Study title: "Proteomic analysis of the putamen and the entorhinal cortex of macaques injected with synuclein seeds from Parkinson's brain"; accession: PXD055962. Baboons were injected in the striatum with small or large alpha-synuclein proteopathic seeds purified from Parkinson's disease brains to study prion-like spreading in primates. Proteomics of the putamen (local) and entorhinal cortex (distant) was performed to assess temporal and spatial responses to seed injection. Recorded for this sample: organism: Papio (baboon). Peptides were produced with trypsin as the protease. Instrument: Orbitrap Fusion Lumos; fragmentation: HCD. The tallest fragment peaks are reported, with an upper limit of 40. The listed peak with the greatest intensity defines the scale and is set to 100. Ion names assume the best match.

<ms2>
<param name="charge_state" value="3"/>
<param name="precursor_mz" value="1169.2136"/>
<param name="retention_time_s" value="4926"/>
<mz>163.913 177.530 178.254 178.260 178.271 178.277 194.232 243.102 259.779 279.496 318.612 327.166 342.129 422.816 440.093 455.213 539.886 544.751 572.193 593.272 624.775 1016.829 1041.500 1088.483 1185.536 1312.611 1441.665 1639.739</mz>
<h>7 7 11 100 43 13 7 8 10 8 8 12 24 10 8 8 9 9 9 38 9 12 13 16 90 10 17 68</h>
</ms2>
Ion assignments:
1088.48 → y10+
544.75 → y10++
1185.54 → y11+
593.27 → y11++
1639.74 → y15+
1041.50 → b10+
1441.67 → b14+
327.17 → PSAA internal
342.13 → PDE internal
455.21 → PDEI internal
Peptide call: LGLGIDEDEVAAEEPSAAVPDEIPPLEGDEDASR (0.60)
Measured neutral mass: 3504.619 Da